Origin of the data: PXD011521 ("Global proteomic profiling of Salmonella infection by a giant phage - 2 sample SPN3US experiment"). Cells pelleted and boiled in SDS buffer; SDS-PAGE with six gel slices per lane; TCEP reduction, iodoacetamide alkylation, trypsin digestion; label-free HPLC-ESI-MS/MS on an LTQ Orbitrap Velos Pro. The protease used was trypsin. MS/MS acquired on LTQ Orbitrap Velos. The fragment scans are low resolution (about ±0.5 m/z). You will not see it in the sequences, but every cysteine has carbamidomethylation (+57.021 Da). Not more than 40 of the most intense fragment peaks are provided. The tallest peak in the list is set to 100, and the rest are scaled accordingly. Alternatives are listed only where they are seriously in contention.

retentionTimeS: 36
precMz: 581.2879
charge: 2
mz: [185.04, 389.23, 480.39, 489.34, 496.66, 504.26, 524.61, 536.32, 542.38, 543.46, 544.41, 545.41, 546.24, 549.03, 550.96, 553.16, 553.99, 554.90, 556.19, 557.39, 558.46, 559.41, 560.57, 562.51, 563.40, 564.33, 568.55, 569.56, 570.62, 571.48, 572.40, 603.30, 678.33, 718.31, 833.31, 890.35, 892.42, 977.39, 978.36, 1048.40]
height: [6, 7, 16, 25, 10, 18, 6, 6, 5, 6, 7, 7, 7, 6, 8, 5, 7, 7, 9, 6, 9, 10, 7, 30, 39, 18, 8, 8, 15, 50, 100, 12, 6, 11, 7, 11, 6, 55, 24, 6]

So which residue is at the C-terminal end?
Arginine, R.

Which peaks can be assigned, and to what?
185.04 [b2]; 389.23 [y3]; 480.39 [y9-H2O(2+)]; 489.34 [y9(2+)]; 504.26 [y4]; 524.61 [y10(2+)]; 572.40 [precursor-H2O(2+)]; 603.30 [y5]; 718.31 [y6]; 833.31 [y7]; 890.35 [y8]; 977.39 [y9]; 978.36 [y9 iso1]; 1048.40 [y10]

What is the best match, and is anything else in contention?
{"IASGDDVDLTR": "99%"}